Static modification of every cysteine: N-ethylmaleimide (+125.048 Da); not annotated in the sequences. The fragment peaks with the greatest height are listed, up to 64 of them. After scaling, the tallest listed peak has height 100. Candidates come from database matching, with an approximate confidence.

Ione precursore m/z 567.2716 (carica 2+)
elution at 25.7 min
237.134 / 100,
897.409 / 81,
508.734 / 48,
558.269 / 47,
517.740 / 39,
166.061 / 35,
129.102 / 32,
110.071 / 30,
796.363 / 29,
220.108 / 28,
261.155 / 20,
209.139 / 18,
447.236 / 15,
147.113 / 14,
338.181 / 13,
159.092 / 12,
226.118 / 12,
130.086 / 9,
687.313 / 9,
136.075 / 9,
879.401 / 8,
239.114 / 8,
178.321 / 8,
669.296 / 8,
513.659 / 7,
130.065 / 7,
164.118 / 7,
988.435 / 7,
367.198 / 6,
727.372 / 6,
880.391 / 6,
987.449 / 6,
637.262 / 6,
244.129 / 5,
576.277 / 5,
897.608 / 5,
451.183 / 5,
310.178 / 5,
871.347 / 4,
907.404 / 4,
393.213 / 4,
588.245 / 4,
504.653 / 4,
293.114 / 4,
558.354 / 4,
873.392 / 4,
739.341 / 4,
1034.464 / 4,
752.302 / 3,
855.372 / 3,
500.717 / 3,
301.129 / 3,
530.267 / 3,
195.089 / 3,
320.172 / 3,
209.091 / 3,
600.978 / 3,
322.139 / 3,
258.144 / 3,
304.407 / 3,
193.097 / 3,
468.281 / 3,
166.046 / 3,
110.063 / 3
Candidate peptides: {"VHTGYEWNK": "high, 99%"}
Modifications: none
Molecular formula: C52H72N14O15
Calculated mass: 1132.5302 Da
Precursor mass error: -1.3 ppm
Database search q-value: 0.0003
Stretches of unproven order: none
Annotated peaks: 110.071 [imm(H)]; 129.102 [y1-H2O]; 130.086 [y1-NH3]; 136.075 [imm(Y)]; 147.113 [y1]; 159.092 [imm(W)]; 209.139 [a2]; 237.134 [b2]; 239.114 [internal HT]; 244.129 [y2-NH3]; 261.155 [y2]; 293.114 [internal YE]; 301.129 [internal WN]; 320.172 [b3-H2O]; 322.139 [internal TGY]; 338.181 [b3]; 447.236 [y3]; 451.183 [internal TGYE]; 508.734 [y8-H2O++]; 517.740 [y8++]; 558.269 [b5]; 576.277 [y4]; 669.296 [b6-H2O]; 687.313 [b6]; 739.341 [y5]; 796.363 [y6]; 855.372 [b7-H2O]; 873.392 [b7]; 879.401 [y7-H2O]; 880.391 [y7-NH3]; 897.409 [y7]; 987.449 [b8]; 1034.464 [y8]

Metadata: Species in the dataset: Yarrowia lipolytica and Rhodotorula toruloides. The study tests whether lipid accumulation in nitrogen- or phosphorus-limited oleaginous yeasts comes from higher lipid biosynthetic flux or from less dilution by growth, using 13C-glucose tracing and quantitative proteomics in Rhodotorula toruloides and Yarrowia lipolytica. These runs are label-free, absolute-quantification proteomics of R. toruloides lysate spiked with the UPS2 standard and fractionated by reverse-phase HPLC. Conditions of this sample: strain: IFO0880; material: cells; method: label-free data-dependent acquisition, Orbitrap Fusion Lumos. Digestion was done with trypsin. These are HCD spectra.